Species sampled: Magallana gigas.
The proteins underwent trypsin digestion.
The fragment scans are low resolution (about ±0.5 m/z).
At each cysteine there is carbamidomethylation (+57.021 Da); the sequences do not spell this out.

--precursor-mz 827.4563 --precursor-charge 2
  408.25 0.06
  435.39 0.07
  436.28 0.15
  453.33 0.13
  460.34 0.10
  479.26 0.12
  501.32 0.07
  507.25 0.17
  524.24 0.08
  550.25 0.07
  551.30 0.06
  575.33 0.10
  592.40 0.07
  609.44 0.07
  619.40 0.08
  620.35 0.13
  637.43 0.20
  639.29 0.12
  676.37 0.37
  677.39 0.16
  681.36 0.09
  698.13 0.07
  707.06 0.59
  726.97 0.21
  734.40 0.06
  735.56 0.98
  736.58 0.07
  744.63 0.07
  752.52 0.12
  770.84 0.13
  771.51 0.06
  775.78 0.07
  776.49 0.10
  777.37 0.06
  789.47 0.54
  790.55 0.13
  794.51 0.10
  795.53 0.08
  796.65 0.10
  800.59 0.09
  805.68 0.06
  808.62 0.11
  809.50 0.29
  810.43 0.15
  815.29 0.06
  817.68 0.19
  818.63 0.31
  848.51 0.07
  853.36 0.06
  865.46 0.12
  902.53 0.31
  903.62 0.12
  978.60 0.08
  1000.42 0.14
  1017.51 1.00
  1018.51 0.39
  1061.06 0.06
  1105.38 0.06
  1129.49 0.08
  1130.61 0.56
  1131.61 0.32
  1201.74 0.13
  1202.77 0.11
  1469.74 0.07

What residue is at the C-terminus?
Residue: lysine (K).

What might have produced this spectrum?
LAGPNAIDILTDDVVK (near certain)

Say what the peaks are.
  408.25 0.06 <unassigned>
  435.39 0.07 <b5-H2O>
  436.28 0.15 <b5-NH3>
  453.33 0.13 <b5>
  460.34 0.10 <y4>
  479.26 0.12 <unassigned>
  501.32 0.07 <unassigned>
  507.25 0.17 <b6-NH3>
  524.24 0.08 <b6>
  550.25 0.07 <unassigned>
  551.30 0.06 <unassigned>
  575.33 0.10 <y5>
  592.40 0.07 <y11-H2O(2+)>
  609.44 0.07 <a7>
  619.40 0.08 <b7-H2O>
  620.35 0.13 <b7-NH3>
  637.43 0.20 <b7>
  639.29 0.12 <unassigned>
  676.37 0.37 <y6>
  677.39 0.16 <y6 iso1>
  681.36 0.09 <unassigned>
  698.13 0.07 <unassigned>
  707.06 0.59 <y13(2+)>
  726.97 0.21 <unassigned>
  734.40 0.06 <b8-H2O>
  735.56 0.98 <y14(2+)>
  736.58 0.07 <unassigned>
  744.63 0.07 <unassigned>
  752.52 0.12 <b8>
  770.84 0.13 <unassigned>
  771.51 0.06 <unassigned>
  775.78 0.07 <unassigned>
  776.49 0.10 <unassigned>
  777.37 0.06 <unassigned>
  789.47 0.54 <y7>
  790.55 0.13 <y7 iso1>
  794.51 0.10 <unassigned>
  795.53 0.08 <unassigned>
  796.65 0.10 <unassigned>
  800.59 0.09 <unassigned>
  805.68 0.06 <unassigned>
  808.62 0.11 <unassigned>
  809.50 0.29 <unassigned>
  810.43 0.15 <unassigned>
  815.29 0.06 <unassigned>
  817.68 0.19 <unassigned>
  818.63 0.31 <precursor-H2O(2+)>
  848.51 0.07 <b9-NH3>
  853.36 0.06 <unassigned>
  865.46 0.12 <b9>
  902.53 0.31 <y8>
  903.62 0.12 <y8 iso1>
  978.60 0.08 <b10>
  1000.42 0.14 <unassigned>
  1017.51 1.00 <y9>
  1018.51 0.39 <y9 iso1>
  1061.06 0.06 <unassigned>
  1105.38 0.06 <unassigned>
  1129.49 0.08 <unassigned>
  1130.61 0.56 <y10>
  1131.61 0.32 <y10 iso1>
  1201.74 0.13 <y11>
  1202.77 0.11 <y11 iso1>
  1469.74 0.07 <y14>

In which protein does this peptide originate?
B30.2/SPRY domain-containing protein (A0A8W8KIB7), residues 207 to 222; it is shared, with other genes numbering 2.